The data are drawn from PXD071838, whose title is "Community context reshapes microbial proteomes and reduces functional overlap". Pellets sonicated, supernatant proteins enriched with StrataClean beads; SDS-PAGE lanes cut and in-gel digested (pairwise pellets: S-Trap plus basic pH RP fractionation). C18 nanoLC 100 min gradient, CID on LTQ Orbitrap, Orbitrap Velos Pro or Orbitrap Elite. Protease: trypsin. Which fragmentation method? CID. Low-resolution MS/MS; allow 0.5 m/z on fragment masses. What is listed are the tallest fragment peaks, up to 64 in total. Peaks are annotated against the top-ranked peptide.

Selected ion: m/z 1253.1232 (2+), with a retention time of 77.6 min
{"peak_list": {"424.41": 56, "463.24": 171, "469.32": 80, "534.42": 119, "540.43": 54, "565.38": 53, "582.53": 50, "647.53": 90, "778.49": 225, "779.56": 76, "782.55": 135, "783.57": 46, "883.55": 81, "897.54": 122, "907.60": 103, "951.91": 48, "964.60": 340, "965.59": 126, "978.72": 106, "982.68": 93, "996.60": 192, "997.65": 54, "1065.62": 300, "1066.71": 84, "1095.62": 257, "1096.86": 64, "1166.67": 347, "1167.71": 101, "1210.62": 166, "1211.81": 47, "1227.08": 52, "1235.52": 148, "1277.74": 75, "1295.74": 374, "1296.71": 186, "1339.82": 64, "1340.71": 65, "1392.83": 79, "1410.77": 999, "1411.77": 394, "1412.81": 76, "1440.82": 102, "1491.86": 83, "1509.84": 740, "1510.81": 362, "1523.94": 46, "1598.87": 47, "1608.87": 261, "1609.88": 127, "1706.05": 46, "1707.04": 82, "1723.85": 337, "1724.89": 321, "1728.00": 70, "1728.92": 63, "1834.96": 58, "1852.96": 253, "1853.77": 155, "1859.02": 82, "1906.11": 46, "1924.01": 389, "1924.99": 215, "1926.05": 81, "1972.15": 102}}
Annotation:
- y5, 463.24
- y6 +A, 534.42
- y7 +L, 647.53
- y8 +M, 778.49
- y9 +E, 907.60
- y10 +G, 964.60
- y11 +T, 1065.62
- y12 +T, 1166.67
- y13 +E, 1295.74
- y14 +D, 1410.77
- y15 +V, 1509.84
- y16 +V, 1608.87
- y17 +D, 1723.85
- y18 +E, 1852.96
- y19 +A, 1924.01
- b5, 469.32
- b6 +L, 582.53
- b8 +AE, 782.55
- b9 +D, 897.54
- b10 +V, 996.60
- b11 +V, 1095.62
- b12 +D, 1210.62
- b13 +E, 1339.82
- b14 +T, 1440.82
- b16 +TG, 1598.87
- b17 +E, 1728.00
- b18 +M, 1859.02
- b19 +L, 1972.15
- y13-H2O, 1277.74
- y14-H2O, 1392.83
- y15-H2O, 1491.86
- y18-H2O, 1834.96
- y19-H2O, 1906.11
- b6-NH3, 565.38
- b10-H2O, 978.72
- b15-H2O, 1523.94
- y8+i, 779.56
- b8+i, 783.57
- y10+i, 965.59
- b10+i, 997.65
- y11+i, 1066.71
- y12+i, 1167.71
- b12+i, 1211.81
- y13+i, 1296.71
- b13+i, 1340.71
- y14+i, 1411.77
- y15+i, 1510.81
- y16+i, 1609.88
- y17+i, 1724.89
- b17+i, 1728.92
- y18+i, 1853.77
- y19+i, 1924.99
Sequence: IGGQILAEDVVDETTGEMLASAGTK, high
Modifications: none
Calculated monoisotopic mass: 2504.2316 Da
Precursor error: +0.1 ppm
Backbone bonds with an ion: 16 of 24
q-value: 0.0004
Protein match: DNA-directed RNA polymerase subunit beta (rpoB, A0A1M5ZRY5)
Taxon: Butyrivibrio fibrisolvens
Measured neutral mass: 2504.232 Da